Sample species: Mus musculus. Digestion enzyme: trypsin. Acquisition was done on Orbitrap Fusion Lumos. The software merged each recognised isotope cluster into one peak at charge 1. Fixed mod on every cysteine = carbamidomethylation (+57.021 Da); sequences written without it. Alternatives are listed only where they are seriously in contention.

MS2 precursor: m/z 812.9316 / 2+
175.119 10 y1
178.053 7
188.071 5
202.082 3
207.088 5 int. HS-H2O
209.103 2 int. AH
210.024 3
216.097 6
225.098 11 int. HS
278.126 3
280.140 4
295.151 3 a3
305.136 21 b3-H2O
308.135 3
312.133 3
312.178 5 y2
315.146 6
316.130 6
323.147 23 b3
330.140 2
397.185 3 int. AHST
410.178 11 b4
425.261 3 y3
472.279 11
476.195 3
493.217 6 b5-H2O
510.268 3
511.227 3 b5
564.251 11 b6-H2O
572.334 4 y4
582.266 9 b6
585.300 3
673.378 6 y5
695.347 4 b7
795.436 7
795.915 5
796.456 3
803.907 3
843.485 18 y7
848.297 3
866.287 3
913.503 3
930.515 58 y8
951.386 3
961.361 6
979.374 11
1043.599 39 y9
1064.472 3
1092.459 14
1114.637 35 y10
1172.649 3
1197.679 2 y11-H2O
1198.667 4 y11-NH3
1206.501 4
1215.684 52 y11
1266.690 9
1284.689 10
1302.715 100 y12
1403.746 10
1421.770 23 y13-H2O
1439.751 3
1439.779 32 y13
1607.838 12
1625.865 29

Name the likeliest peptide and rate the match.
NAHSTAISGLTFLHR, firm

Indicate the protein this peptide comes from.
WD repeat domain 36 (Wdr36, Q3TAQ9), residues 277 to 291.

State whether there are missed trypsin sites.
Zero missed sites.

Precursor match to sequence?
Calculated m/z 812.9313 implies an error of +0.3 ppm.

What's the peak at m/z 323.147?
It is b3 at m/z 323.147: the first 3 residues (NAH), charge 1+.